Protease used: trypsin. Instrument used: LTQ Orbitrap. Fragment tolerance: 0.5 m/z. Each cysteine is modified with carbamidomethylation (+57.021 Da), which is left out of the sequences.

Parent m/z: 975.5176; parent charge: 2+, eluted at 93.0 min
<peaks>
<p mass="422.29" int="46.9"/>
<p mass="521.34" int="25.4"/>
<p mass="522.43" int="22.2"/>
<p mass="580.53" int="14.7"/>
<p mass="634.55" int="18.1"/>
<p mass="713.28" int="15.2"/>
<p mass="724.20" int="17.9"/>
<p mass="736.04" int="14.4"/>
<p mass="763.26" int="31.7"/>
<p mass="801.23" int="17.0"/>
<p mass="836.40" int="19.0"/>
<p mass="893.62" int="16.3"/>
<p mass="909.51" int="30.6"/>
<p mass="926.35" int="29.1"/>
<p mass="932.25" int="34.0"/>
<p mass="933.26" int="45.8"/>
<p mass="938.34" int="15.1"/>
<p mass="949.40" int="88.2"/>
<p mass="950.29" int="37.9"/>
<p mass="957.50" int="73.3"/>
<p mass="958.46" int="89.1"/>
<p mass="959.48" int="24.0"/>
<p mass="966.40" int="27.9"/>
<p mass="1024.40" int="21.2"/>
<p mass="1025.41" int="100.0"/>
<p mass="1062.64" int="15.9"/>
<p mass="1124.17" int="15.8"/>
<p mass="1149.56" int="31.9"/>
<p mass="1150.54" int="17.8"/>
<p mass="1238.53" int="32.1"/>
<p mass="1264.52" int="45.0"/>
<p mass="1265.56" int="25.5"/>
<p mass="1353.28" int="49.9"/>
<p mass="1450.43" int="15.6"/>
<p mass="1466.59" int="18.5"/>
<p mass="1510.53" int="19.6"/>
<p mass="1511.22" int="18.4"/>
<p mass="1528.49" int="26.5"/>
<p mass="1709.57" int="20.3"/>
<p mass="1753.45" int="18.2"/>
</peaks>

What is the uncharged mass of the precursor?
Mass (neutral) 1949.021 Da, computed as (m/z − 1.00728) × 2.

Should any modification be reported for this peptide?
Yes. What should be reported: a heavy SILAC label on R17.

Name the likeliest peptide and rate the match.
- QLEESVDSLGEELVQLR[Label:13C(6)]	90%

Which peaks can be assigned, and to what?
y3 = 422.29, y4 = 521.34, y5 = 634.55, y6 = 763.26, b7 = 801.23, y8 = 949.40, y8 M+1 = 950.29, prec-H2O 2+ = 966.40, y9 = 1062.64, y10 = 1149.56, y10 M+1 = 1150.54, y11 = 1264.52, y11 M+1 = 1265.56, y13 = 1450.43, b14-H2O = 1510.53, b14 = 1528.49

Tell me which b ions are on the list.
b7 and b14.

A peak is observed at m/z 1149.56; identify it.
The peak at m/z 1149.56 comes from y10, that is, the last 10 residues (SLGEELVQLR), charge 1+.

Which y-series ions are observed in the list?
y3, y4, y5, y6, y8, y9, y10, y11 and y13.